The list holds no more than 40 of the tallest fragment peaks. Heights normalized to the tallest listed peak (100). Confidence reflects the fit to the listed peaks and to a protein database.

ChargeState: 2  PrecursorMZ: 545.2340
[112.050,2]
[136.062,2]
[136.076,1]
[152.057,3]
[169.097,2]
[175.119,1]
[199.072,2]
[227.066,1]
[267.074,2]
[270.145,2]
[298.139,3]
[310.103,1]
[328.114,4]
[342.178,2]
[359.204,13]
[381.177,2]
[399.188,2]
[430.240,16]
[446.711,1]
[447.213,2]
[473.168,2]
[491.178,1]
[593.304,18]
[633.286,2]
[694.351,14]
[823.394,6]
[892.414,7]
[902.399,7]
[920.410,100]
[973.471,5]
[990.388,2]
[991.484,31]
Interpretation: VS(ph)ETYAPSR (near certain, 99%)
Calculated mass: 1088.4540 Da
Precursor mass error: -0.5 ppm
Share of listed intensity explained: 36%
Neutral mass: 1088.453 Da
Order not shown by the fragments: P7-S8
Annotated peaks:
mz,ion
136.076,imm Y
169.097,b2-H3PO4
175.119,y1
267.074,b2
298.139,b3-H3PO4
342.178,y3-NH3
359.204,y3
399.188,b4-H3PO4
430.240,y4
446.711,y8-H3PO4²⁺
593.304,y5
633.286,b6-H3PO4
694.351,y6
823.394,y7
892.414,y8-H3PO4
990.388,y8

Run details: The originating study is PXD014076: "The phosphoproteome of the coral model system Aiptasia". The sample originates from Exaiptasia diaphana. Sample conditions: material: whole anemones; extract: TiO2 phosphopeptide enrichment after high pH fractionation. enzyme=trypsin. Peaks come from MaxQuant's processed lists, in which most multiply charged fragments are given as 1+.